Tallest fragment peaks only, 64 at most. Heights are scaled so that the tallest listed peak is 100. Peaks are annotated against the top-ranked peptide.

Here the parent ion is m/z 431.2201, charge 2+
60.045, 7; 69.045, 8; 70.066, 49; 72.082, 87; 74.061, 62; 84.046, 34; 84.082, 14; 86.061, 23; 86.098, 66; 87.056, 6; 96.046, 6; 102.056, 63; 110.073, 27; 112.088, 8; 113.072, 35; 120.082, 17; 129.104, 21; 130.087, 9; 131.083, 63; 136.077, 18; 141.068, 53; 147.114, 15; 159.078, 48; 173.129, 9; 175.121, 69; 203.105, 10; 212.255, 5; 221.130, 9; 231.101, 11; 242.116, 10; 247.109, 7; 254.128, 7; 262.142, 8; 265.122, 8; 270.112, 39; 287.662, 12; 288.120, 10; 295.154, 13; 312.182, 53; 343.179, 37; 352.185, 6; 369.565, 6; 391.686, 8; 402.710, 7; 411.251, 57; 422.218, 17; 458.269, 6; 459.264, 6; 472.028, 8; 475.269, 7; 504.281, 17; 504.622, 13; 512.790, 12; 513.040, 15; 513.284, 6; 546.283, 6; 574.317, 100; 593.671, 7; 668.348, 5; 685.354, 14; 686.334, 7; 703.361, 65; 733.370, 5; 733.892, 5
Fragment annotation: y1 +R 175.121; y2 +H 312.182; y3 +V 411.251; y4 +Y 574.317; y4++ 287.662; y5 +E 703.361; y5++ 352.185; y6++ +T 402.710; b2 +GT 159.078; b3 +E 288.120; y2-NH3 295.154; y5-H2O 685.354; y5-NH3 686.334; y5-H2O++ 343.179; b2-H2O 141.068; b3-H2O 270.112; a2 131.083; precursor-H2O++ 422.218; int TE-CO 203.105; int TE 231.101; imm V 72.082; imm T 74.061; imm E-H2O 84.046; imm E 102.056; imm H 110.073; imm R-NH3 112.088; imm Y 136.077
Best match: GTEYVHR
Reliability: confident, 99%
PTMs: none
Monoisotopic mass: 860.4141 Da
Precursor mass error: +13.4 ppm
Share of listed intensity explained: 68%
Backbone bonds with an ion: 6 of 6
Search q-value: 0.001
Protein match: Glutaminase kidney isoform, mitochondrial (GLS, O94925)
Organism: Homo sapiens
Precursor neutral mass: 860.426 Da
Specificity: one end was not made by the enzyme

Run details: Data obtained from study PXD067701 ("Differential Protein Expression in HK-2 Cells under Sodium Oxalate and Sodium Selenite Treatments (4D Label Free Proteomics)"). Material from Homo sapiens was analysed. Digestion enzyme: trypsin. Recorded with HCD fragmentation (instrument: Q Exactive).